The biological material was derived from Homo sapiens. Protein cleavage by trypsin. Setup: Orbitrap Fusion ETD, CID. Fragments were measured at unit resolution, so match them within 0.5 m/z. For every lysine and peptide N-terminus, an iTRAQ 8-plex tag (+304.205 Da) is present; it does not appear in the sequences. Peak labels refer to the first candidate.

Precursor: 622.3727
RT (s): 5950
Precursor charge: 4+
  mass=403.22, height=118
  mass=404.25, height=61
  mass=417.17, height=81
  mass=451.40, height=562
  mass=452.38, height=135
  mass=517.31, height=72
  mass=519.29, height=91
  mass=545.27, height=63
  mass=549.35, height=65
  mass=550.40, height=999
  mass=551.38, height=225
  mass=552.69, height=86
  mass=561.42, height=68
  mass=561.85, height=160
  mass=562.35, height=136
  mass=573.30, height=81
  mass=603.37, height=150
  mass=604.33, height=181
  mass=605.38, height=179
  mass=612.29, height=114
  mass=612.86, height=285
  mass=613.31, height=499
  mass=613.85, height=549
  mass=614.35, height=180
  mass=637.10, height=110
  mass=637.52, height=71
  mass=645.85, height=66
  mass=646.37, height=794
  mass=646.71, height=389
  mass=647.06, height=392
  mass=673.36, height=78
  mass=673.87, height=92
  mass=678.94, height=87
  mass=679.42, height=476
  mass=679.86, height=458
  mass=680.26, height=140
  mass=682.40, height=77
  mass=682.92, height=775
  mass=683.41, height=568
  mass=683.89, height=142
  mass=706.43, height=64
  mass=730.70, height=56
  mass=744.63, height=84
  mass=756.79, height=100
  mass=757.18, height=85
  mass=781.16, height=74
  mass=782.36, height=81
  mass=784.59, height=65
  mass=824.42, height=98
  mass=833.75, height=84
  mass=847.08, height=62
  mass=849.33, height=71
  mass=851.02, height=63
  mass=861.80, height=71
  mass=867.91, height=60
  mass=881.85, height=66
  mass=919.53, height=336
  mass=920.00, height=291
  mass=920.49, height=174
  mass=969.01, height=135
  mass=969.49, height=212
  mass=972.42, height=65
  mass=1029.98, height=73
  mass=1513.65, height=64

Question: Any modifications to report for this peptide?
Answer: No, none.

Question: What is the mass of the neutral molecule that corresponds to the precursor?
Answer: The expression (m/z − 1.00728) × 4 evaluates to 2485.462 Da.

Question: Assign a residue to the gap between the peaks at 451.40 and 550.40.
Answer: The spacing comes out at 99.00. That corresponds to valine (V), residue mass 99.07.

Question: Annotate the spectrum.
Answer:
* 451.40 = y1
* 452.38 = y1 iso1
* 519.29 = b4^2
* 550.40 = y2
* 551.38 = y2 iso1
* 561.85 = y8^2
* 673.87 = b7-18^2
* 682.92 = b7^2
* 706.43 = y4
* 824.42 = b10-18^2
* 833.75 = b10^2
* 919.53 = b12^2
* 969.49 = b13^2

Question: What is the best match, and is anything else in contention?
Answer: KAEVNTIPGFDGVVK (prob. 0.99)

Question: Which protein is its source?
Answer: Propionyl-CoA carboxylase alpha chain, mitochondrial (PCCA, P05165), residues 186 to 200.

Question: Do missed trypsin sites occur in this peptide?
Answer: 1, on the C-terminal side of K1.

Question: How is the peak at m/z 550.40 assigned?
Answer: Identity of m/z 550.40: y2 - the last 2 residues (VK), charge 1+.